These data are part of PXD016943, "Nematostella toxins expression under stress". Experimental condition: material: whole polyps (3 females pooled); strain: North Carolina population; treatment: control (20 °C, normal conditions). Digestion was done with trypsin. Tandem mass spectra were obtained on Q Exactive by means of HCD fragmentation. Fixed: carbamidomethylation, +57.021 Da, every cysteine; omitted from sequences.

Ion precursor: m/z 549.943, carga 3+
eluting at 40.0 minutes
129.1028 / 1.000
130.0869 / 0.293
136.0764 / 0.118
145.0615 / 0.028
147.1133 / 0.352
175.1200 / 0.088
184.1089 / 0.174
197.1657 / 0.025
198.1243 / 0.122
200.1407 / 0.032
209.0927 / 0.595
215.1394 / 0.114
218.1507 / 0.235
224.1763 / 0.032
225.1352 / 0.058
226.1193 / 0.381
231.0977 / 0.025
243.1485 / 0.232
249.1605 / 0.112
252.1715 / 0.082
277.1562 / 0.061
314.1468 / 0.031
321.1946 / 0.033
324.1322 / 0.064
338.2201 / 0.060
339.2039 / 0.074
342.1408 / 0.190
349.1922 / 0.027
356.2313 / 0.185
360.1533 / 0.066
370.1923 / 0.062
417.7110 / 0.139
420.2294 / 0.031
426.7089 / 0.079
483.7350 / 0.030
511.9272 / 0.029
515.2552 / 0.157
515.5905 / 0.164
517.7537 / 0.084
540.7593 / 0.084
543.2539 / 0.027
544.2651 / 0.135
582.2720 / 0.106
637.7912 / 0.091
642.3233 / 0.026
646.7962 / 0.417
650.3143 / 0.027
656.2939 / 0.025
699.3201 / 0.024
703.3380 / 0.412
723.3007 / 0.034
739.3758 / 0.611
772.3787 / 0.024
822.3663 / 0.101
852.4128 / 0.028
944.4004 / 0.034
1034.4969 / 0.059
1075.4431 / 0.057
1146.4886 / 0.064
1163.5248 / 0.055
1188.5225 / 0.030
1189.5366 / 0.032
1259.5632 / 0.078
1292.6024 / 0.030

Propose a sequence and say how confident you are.
  NKIEEAEEREAMAK (0.99)

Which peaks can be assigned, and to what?
129.1028: y1-18, 130.0869: y1-17, 147.1133: y1, 200.1407: y2-18, 218.1507: y2, 225.1352: b2-18, 226.1193: b2-17, 243.1485: b2, 338.2201: b3-18, 339.2039: b3-17, 349.1922: y3, 356.2313: b3, 417.7110: y7^2, 420.2294: y4, 511.9272: y13^3, 517.7537: y9^2, 544.2651: precursor-17^3, 582.2720: y10^2, 637.7912: y11-18^2, 646.7962: y11^2, 650.3143: b11^2, 703.3380: y12^2, 1034.4969: y9